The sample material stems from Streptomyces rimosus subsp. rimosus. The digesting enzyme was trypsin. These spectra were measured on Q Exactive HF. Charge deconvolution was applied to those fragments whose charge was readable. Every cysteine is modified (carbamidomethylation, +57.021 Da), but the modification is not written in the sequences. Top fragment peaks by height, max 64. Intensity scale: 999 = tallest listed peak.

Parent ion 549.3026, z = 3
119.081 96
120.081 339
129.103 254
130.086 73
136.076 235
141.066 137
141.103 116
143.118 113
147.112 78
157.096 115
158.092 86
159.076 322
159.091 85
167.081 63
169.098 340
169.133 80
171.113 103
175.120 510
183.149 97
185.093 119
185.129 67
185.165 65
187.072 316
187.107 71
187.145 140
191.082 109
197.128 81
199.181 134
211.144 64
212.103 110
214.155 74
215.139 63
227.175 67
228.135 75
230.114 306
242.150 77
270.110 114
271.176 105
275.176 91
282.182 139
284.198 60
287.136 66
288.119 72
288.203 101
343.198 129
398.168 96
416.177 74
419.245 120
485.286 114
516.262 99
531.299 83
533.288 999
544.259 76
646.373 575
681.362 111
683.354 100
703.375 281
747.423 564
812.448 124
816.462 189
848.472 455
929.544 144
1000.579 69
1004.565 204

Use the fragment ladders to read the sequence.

The 3+ precursor at m/z 549.3026 corresponds to a neutral mass of 1644.886 Da.

y ladder (C-terminus first), start = water + proton (19.018):
y1 175.120: +156.102 = R
y2 288.203: +113.083 = L/I
y3 419.245: +131.042 = M
y4 533.288: +114.043 = N
y5 646.373: +113.085 = L/I
y6 747.423: +101.050 = T
y7 848.472: +101.049 = T
y? 1004.565: +156.093 = possibly R, or G + V (order not shown)
From the last y ion to the whole peptide (MH+): 641.33 = a gap (residues unknown)

b series, read from the N-terminus, beginning at a proton (1.007):
b? 187.072: +186.065 = possibly W, or A + D, or E + G (order not shown)
b? 288.119: +101.047 = T
b? 416.177: +128.058 = Q

Joining the ladders at b 416.177 and y 1004.565: 226.16 = a gap consistent with L/I + L/I

Partial sequence: [186.065 Da]TQ[226.16 Da][156.093 Da]TTLNMLR. Read L as L or I.

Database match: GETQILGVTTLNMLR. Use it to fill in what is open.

186.065 Da is GE, whose residues add up to 186.064.
226.16 Da is IL, whose residues add up to 226.168.
156.093 Da is GV, whose residues add up to 156.090.
Its calculated mass is 1644.887 Da, and the precursor gives 1644.886.

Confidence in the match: near certain, 99%
Peaks accounted for: 129.103 int(GV-CO), 143.118 int(LG-CO), 157.096 int(GV), 158.092 y(1)-NH3, 159.076 a(2), 171.113 int(LG), 175.120 y(1), 187.072 b(2), 187.145 int(TL-CO), 197.128 int(TL-H2O), 199.181 int(IL-CO), 212.103 int(TQ-H2O), 214.155 int(QI-CO), 215.139 int(TL), 227.175 int(IL), 228.135 int(LN), 230.114 int(TQ), 242.150 int(QI), 270.110 b(3)-H2O, 271.176 y(2)-NH3, 284.198 int(ILG), 288.119 b(3), 288.203 y(2), 343.198 int(TQI), 398.168 b(4)-H2O, 416.177 b(4), 419.245 y(3), 516.262 y(4)-NH3, 533.288 y(4), 646.373 y(5), 681.362 b(7)-H2O, 747.423 y(6), 848.472 y(7), 1004.565 y(9)